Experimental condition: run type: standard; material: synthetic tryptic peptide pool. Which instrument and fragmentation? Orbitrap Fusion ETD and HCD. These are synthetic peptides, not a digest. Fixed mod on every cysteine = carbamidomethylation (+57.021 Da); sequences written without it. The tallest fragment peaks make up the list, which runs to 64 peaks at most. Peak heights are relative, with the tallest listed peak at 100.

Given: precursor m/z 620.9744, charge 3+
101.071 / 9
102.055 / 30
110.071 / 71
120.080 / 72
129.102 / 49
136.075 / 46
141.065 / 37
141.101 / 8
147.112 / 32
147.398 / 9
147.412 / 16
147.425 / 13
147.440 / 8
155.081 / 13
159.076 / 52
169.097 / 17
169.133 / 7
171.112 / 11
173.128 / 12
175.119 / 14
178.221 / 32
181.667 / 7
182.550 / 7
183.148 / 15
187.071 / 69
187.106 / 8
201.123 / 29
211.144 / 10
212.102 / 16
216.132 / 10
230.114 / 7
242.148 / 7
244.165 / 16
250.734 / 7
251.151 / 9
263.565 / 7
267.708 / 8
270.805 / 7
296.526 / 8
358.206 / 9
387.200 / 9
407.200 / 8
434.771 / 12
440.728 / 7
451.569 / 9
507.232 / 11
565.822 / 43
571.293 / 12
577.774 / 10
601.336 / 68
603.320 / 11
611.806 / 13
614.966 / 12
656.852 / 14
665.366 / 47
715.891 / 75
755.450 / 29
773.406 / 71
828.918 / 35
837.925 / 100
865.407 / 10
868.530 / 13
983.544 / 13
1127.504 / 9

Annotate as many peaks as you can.
101.071: imm. Q | 102.055: imm. E | 120.080: imm. F | 129.102: y1-H2O | 147.112: y1 | 159.076: a2 | 171.112: internal IG | 187.071: b2 | 212.102: internal NP | 230.114: internal TQ | 242.148: internal IGA | 244.165: y2 | 358.206: y3 | 434.771: y8²⁺ | 565.822: y10²⁺ | 601.336: y11²⁺ | 614.966: prec-H2O³⁺ | 656.852: y12-NH3²⁺ | 665.366: y12²⁺ | 715.891: y13²⁺ | 755.450: y7 | 773.406: y14²⁺ | 828.918: y15-H2O²⁺ | 837.925: y15²⁺ | 868.530: y8

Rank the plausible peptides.
  GEEDTQAFDIGALRNPK (0.99)

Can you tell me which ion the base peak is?
mz=837.925; ion=y15²⁺; description=the last 15 residues (EDTQAFDIGALRNPK), charge 2+

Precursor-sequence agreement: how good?
0.0 ppm, based on a calculated m/z of 620.9744.